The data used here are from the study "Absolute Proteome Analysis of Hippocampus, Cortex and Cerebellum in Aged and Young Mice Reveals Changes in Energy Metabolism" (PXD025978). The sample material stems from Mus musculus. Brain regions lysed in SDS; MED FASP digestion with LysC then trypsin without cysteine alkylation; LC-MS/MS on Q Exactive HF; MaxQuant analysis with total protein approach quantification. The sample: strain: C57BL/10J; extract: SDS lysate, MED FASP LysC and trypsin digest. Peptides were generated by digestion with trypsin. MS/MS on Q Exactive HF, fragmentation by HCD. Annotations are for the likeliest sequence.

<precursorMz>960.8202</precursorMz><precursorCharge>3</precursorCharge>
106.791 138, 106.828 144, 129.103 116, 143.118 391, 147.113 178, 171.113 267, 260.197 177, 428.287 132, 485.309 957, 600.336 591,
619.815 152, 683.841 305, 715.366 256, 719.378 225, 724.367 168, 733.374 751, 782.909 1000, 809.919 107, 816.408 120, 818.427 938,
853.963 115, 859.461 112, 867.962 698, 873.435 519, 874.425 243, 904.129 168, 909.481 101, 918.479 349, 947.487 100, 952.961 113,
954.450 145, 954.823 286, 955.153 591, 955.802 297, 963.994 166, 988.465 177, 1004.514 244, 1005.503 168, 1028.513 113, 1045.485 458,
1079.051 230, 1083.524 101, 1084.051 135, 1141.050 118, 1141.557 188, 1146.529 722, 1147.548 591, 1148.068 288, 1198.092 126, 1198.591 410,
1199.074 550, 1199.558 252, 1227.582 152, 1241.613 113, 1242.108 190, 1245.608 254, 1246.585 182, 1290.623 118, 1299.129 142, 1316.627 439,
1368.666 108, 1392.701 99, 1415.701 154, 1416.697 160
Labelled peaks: [(147.11, "y1 +K"), (260.20, "y2 +L"), (428.29, "y4 +PA"), (485.31, "y5 +G"), (600.34, "y6 +D"), (715.37, "y7 +N[Deamidated]"), (816.41, "y8 +T"), (873.44, "y9 +G"), (988.47, "y10 +D"), (1045.49, "y11 +G"), (1146.53, "y12 +T"), (1245.61, "y13 +V"), (1316.63, "y14 +A"), (1415.70, "y15 +V"), (963.99, "y19 2+"), (1028.51, "y20 2+ +E"), (1079.05, "y21 2+ +T"), (1198.09, "y23 2+ +TH"), (1241.61, "y24 2+ +S"), (1299.13, "y25 2+ +D"), (171.11, "b2 +GI"), (724.37, "b7"), (954.45, "b9 +TE"), (619.82, "b11 2+ +QR"), (683.84, "b12 2+ +Q"), (733.37, "b13 2+ +V"), (782.91, "b14 2+ +V"), (818.43, "b15 2+ +A"), (867.96, "b16 2+ +V"), (918.48, "b17 2+ +T"), (1004.51, "b19 2+ +GD"), (1083.52, "b21 2+ +GT"), (1141.05, "b22 2+ +N[Deamidated]"), (1198.59, "b23 2+ +D"), (129.10, "y1-H2O"), (1227.58, "y13-H2O"), (1290.62, "y25-NH3 2+"), (809.92, "b15-NH3 2+"), (859.46, "b16-NH3 2+"), (909.48, "b17-H2O 2+"), (143.12, "a2"), (954.82, "precursor-H2O 3+"), (955.15, "precursor-NH3 3+"), (1141.56, "b22 2+ isotope"), (1242.11, "y24 2+ isotope"), (1416.70, "y15 isotope")]
Hits:
#1 GIIDSTHTEQRQVVAVTGDGTN[Deamidated]DGPALK - very strong
Chemical formula: C120H198N36O46; Protein: Plasma membrane calcium-transporting ATPase 2 (Atp2b2, Q9R0K7); Residues: 757-784; Protein's organism: Mus musculus